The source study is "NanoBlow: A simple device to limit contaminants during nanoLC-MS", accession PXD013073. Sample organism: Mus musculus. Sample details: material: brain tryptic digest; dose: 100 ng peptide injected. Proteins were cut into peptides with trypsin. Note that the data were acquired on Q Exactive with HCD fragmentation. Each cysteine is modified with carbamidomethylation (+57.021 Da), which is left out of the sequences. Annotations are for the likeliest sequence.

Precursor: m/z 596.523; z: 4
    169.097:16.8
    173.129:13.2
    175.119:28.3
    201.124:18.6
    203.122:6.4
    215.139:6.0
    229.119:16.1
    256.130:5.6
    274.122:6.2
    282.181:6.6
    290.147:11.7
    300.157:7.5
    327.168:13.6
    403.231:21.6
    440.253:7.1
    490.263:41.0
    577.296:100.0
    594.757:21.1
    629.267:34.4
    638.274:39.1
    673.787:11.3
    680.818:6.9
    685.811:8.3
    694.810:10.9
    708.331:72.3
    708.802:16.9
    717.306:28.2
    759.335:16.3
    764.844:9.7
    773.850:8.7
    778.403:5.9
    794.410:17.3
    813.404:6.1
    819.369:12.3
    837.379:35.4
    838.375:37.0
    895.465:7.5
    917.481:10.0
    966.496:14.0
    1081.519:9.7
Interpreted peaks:
y1 +R	175.12
y2 +D	290.15
y3 +L	403.23
y4 +S	490.26
y5 +S	577.30
y6 +M	708.33
y7 +E	837.38
b3 +ASP	256.13
b4 +A	327.17
b5 +L	440.25
b15^2+	673.79
b16^2+ +S	717.31
b17^2+ +L	773.85
b18^2+ +E	838.38
y7-H2O	819.37
b17-H2O^2+	764.84
int(PA)	169.10
int(SL-CO)	173.13
int(SL)	201.12
int(LD)	229.12
int(PAL)	282.18
Proposed sequence: ASPALGSGHHDGSGDSLEMSSLDR - very high
Mods: none
Monoisotopic mass: 2382.0506 Da
Share of listed intensity explained: 67%
Backbone bonds with an ion: 12 of 23
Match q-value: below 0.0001
Measured neutral mass: 2382.063 Da